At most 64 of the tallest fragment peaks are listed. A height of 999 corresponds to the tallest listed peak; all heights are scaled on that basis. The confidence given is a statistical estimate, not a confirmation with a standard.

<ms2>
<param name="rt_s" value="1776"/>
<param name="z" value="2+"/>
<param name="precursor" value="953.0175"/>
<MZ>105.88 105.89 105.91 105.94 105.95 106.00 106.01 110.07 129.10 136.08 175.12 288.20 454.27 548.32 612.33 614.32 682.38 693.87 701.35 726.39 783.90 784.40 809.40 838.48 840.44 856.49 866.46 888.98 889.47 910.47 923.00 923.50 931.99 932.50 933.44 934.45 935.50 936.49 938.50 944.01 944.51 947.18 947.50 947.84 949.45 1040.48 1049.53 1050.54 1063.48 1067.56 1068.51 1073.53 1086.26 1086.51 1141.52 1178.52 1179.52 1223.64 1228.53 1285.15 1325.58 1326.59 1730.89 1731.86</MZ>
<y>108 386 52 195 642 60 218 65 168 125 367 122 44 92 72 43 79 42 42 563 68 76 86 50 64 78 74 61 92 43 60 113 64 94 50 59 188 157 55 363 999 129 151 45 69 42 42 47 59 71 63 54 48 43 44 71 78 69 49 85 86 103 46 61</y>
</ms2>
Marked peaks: immonium Y (136.08), y_1 (175.12), y_2 (288.20), b_4 (454.27), y_10++ (612.33), b_6 (682.38), y_12++ (726.39), y_13++ (783.90), y_13++ 13C (784.40), b_14++ (809.40), b_7 (838.48), y_14++ (840.44), y_15++ (888.98), b_8-H2O (935.50), b_8-NH3 (936.49), prec-H2O++ (944.01), prec-NH3++ (944.51), y_9-H2O (1049.53), y_9-NH3 (1050.54), y_9 (1067.56), y_10 (1223.64), b_15 (1730.89)
Candidates:
1) KPLDVERDPSGIFYIR | 0.99
Calculated monoisotopic mass: 1904.0156 Da | Mass error: +2.5 ppm | Backbone bonds with an ion: 8 of 15 | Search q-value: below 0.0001 | Organism: Akkermansia muciniphila | Residues whose order the peaks leave open: V5-E6, D8-Y14

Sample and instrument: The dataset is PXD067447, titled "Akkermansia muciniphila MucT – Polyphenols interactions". Origin (species): Akkermansia muciniphila ATCC BAA-835. The sample: strain: MucT (ATCC BAA-835); material: cells; medium: basal medium; treatment: vehicle control; time: 21 h. Proteins were subjected to digestion with trypsin. The spectra come from Orbitrap Exploris 480, and fragmentation was by HCD.